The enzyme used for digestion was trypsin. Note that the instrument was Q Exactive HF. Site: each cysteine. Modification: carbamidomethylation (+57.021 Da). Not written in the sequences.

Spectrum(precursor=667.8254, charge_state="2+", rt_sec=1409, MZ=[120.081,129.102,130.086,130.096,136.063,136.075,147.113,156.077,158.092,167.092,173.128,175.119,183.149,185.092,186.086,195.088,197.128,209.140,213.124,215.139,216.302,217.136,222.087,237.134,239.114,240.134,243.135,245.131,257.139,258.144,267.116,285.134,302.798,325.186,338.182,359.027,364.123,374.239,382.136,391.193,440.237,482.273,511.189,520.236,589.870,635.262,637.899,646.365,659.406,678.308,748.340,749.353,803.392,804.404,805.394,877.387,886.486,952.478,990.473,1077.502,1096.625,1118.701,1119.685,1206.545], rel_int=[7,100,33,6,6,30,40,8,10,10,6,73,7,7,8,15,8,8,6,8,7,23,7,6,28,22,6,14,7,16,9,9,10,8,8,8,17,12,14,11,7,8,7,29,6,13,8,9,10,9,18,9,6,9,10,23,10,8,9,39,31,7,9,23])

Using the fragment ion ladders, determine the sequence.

The precursor sits at m/z 667.8254 with charge 2+, so the neutral mass is 1333.636 Da.

y ions: C-terminus first, starting mass water plus a proton (19.018):
y1 175.119: +156.101 = R
y3 391.193: +216.074 = a mass that would fit D + T, or E + S
y4 520.236: +129.043 = E
y5 635.262: +115.026 = D
y6 748.340: +113.078 = L/I
y7 877.387: +129.047 = E
y8 990.473: +113.086 = L/I
y9 1077.502: +87.029 = S
y10 1206.545: +129.043 = E
The gap from the last y ion to the whole peptide (MH+) is 128.10, which corresponds to K

The steps fix KESLELDE[216.074]R, where a mass stands for residues that they leave open. Leu and Ile weigh the same, so both are written L.

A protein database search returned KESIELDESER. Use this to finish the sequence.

The gap of 216.074 is SE, calculated 216.075.
Peptide mass: 1333.636 Da (calculated).

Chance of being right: 99%
Peak assignments: y1-NH3 (158.092) | y1 (175.119) | b2-H2O (240.134) | b2 (258.144) | y3 (391.193) | y4 (520.236) | y5 (635.262) | y6 (748.340) | y7 (877.387) | y8 (990.473) | y9 (1077.502) | y10 (1206.545)